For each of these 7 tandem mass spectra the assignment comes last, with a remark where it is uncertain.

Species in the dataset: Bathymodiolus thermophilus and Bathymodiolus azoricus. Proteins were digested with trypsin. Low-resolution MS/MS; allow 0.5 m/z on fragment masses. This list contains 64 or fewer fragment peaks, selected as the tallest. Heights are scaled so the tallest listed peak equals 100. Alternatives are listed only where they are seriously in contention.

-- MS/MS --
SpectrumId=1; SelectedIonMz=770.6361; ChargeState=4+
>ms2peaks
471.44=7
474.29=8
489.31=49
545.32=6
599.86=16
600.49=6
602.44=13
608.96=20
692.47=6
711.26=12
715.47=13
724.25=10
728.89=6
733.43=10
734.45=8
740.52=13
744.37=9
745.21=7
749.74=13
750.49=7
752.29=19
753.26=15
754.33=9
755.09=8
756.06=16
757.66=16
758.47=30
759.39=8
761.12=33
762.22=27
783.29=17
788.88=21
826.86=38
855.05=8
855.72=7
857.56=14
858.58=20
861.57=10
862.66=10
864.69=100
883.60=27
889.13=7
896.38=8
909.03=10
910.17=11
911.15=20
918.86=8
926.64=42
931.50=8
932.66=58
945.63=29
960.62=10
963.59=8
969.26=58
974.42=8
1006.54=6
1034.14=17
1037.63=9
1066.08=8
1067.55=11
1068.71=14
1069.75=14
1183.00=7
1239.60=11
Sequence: IAYN(+0.98)GHETTGGFKNSTLAPLGSM(+15.99)LIGEGAR
Reliability: 50%
Other candidates: IAYNGHETTGGFKN(+0.98)STLAPLGSM(+15.99)LIGEGAR (confidence 10%); something unlisted (confidence 40%)
The site of the modification is ambiguous.
Fragment matches, assuming the first:
489.31 → y5
602.44 → y6
608.96 → y12^2
711.26 → b21^3
715.47 → y7
826.86 → b24^3
862.66 → y8
864.69 → b25^3
883.60 → b26^3
926.64 → b27^3
931.50 → y9-H2O
932.66 → b18^2
945.63 → b28^3
969.26 → b29^3
1006.54 → y10
1037.63 → b20^2 or y21-H2O^2
1066.08 → b21^2
1183.00 → b23^2
1239.60 → b24^2

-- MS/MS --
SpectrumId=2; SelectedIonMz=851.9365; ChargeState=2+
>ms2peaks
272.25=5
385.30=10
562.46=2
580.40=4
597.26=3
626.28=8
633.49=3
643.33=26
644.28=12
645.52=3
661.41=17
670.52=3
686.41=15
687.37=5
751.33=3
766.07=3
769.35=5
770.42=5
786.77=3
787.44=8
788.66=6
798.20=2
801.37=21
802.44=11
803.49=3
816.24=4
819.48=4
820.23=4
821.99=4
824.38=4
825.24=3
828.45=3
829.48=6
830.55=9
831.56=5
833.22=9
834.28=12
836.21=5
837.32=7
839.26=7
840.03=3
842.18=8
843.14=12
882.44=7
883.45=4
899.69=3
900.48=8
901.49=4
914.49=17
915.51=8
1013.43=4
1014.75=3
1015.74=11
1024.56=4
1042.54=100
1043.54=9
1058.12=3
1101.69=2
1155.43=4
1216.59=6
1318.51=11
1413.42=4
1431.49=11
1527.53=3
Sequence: ATNM(+15.99)GGIPN(+0.98)GQFILPR
Reliability: 90%
Fragment matches:
272.25 → y2
385.30 → y3
643.33 → b7-H2O
661.41 → b7
766.07 → y14^2
830.55 → y7
831.56 → y7+i
843.14 → p-H2O^2
1024.56 → y9-H2O
1042.54 → y9
1043.54 → y9+i
1318.51 → b13
1431.49 → b14

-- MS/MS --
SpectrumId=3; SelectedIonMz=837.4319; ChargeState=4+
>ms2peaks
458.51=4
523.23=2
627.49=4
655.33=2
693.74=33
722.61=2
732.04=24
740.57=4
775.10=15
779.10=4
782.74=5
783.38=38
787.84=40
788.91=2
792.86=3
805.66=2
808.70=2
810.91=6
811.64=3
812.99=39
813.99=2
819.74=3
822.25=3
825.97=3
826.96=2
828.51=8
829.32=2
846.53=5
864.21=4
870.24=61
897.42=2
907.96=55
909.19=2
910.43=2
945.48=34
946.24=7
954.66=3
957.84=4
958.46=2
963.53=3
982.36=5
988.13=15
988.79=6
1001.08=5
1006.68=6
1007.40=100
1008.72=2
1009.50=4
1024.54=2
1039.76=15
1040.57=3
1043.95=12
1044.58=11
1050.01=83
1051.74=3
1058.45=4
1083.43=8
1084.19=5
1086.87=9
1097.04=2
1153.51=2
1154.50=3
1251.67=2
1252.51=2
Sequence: VTQGQLLATLEN(+0.98)DRAQAGYYEIESQVAHLK
Reliability: 55%
Other candidates: VTQGQLLATLENDRAQAGYYEIESQVAHLK at M+1 (confidence 20%); VTQGQLLATLENDRAQ(+0.98)AGYYEIESQVAHLK (confidence 20%)
Fragment matches, assuming the first:
627.49 → b6
693.74 → y18^3
732.04 → y19^3
775.10 → y20^3
870.24 → b16^2 or y23^3
945.48 → y25^3
988.13 → y26^3
1024.54 → y9
1039.76 → y18^2
1043.95 → y28-H2O^3 or y28-NH3^3
1050.01 → y28^3
1097.04 → y19^2
1154.50 → b11
1251.67 → b12-H2O

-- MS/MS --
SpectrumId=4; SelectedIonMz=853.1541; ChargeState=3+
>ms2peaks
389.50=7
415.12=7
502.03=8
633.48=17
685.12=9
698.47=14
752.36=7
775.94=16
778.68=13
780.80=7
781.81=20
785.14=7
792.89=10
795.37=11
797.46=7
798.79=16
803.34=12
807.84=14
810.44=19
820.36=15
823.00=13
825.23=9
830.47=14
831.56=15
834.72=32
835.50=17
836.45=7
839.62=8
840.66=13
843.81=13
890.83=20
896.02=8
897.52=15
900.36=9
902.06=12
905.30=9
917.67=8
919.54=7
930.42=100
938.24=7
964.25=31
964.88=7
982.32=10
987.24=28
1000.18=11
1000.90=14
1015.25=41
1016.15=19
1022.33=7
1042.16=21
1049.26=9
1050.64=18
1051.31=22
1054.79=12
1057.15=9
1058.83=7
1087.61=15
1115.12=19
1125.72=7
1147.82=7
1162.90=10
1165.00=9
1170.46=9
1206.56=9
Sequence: ITIEAGIGVNYGGLIGVTASKPINAK at M+1
Reliability: 55%
Other candidates: ITIEAGIGVNYGGLIGVTASKPIN(+0.98)AK (confidence 15%); ITIEAGIGVN(+0.98)YGGLIGVTASKPINAK (confidence 10%); something unlisted (confidence 20%)
Fragment matches, assuming the first:
685.12 → y14^2
698.47 → b7
795.37 → y16^2
810.44 → y8-H2O
900.36 → b19^2
930.42 → y19^2
1015.25 → y21^2
1050.64 → y22^2
1115.12 → y23^2

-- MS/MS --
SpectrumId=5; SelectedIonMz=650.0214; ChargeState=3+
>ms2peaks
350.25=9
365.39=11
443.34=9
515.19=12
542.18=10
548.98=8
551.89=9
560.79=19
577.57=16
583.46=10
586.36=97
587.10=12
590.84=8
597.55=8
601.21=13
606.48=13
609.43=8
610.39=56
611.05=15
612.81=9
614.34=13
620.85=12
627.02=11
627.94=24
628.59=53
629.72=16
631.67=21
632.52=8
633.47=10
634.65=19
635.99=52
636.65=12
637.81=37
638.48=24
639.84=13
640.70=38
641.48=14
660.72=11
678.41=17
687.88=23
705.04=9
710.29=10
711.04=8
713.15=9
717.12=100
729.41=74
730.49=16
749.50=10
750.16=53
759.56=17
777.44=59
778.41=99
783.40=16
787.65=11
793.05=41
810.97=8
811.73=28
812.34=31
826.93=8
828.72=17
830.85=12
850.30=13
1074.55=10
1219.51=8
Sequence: no peptide assigned

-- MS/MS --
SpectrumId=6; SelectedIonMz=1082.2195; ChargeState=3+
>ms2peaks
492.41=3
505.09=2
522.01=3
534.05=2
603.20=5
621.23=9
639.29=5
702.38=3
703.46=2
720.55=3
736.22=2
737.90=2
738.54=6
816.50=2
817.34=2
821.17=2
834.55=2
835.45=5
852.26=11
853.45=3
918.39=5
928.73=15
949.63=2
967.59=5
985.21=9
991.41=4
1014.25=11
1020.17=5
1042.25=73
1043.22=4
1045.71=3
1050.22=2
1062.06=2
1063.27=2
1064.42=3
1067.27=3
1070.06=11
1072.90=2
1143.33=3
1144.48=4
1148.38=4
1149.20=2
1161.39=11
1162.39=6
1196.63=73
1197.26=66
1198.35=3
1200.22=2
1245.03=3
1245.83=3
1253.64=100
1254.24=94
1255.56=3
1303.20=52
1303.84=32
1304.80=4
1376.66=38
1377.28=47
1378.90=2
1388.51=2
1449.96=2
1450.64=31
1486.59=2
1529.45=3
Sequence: VSSAFFVN(+0.98)PLVNLSQSEAIYQAFIEKGER
Reliability: 40%
Other candidates: VSSAFFVNPLVNLSQSEAIYQ(+0.98)AFIEKGER (confidence 20%); VSSAFFVNPLVN(+0.98)LSQSEAIYQAFIEKGER (confidence 15%); VSSAFFVNPLVNLSQ(+0.98)SEAIYQAFIEKGER (confidence 10%); something unlisted (confidence 15%)
The site of the modification is ambiguous.
Fragment matches, assuming the first:
492.41 → b5
621.23 → b6-H2O or y10^2
639.29 → b6
738.54 → b7
821.17 → y14^2
835.45 → b8-H2O
928.73 → y16^2
949.63 → y8
985.21 → y17^2
1014.25 → y27-H2O^3
1042.25 → y18^2
1196.63 → y21^2
1254.24 → y22^2
1303.84 → y23^2
1377.28 → y24^2
1450.64 → y25^2

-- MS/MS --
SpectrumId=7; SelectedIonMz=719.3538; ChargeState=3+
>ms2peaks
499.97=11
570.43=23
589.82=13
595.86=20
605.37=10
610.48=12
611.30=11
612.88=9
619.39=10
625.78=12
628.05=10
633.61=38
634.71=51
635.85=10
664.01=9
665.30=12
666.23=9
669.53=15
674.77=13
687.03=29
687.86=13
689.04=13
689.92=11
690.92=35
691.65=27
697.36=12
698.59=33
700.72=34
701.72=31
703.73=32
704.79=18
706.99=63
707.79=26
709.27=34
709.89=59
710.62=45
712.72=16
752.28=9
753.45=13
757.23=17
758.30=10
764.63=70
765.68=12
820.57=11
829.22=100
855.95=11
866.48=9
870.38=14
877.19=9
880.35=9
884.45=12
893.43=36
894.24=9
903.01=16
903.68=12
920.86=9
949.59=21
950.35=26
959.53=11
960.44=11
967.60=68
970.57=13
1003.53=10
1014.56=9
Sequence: QELQEFIQ(+0.98)SSDIFKEEGK
Reliability: 65%
Other candidates: QELQEFIQSSDIFKEEGK at M+1 (confidence 20%)
Fragment matches, assuming the first:
570.43 → y10^2
634.71 → y11^2
691.65 → y12^2
710.62 → b12^2
764.63 → y13^2
829.22 → y14^2
893.43 → y15^2
1014.56 → y17^2